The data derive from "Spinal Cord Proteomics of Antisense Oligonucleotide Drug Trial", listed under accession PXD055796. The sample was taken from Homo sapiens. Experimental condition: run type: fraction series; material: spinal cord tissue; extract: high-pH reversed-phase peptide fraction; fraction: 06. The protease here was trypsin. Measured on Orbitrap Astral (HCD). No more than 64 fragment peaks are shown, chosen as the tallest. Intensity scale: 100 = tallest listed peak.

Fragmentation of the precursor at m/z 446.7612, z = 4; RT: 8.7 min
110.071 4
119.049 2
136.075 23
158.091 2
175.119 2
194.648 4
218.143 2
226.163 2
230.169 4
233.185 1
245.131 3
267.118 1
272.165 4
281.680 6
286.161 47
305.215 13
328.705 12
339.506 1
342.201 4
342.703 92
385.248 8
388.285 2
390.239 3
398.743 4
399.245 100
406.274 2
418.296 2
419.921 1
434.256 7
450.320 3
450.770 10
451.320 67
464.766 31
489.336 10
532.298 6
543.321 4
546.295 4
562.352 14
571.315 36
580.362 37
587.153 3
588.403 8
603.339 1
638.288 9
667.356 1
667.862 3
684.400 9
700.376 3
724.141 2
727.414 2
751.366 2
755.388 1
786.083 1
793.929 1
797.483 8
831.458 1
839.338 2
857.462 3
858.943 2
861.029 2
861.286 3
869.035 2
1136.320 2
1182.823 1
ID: (+304.21)-EHLLMYLEK(+304.21)
Confidence: confident, 99%
Modified residues: a TMTpro tag on the N-terminus and a TMTpro tag on K9
Elemental formula: C70[13C]14H136N14[15N]4O21S
Calculated mass: 1783.0199 Da
Error: -2.4 ppm
Explained intensity: 78%
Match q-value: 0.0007
Protein's organism: Homo sapiens
Assigned peaks: b4++ = 399.25, b3++ = 342.70, y1 = 451.32, b2++ = 286.16, y2 = 580.36, b2 = 571.32, b5++ = 464.77, imm Y = 136.08, y2-H2O = 562.35, whole tag = 305.22, b3 = 684.40, b4 = 797.48, b1 = 434.26, y2-H2O++ = 281.68, b6++ = 546.30, imm H = 110.07, a2 = 543.32, b4-H2O++ = 390.24, internal LM = 245.13, y1++ = 226.16, b8++ = 667.36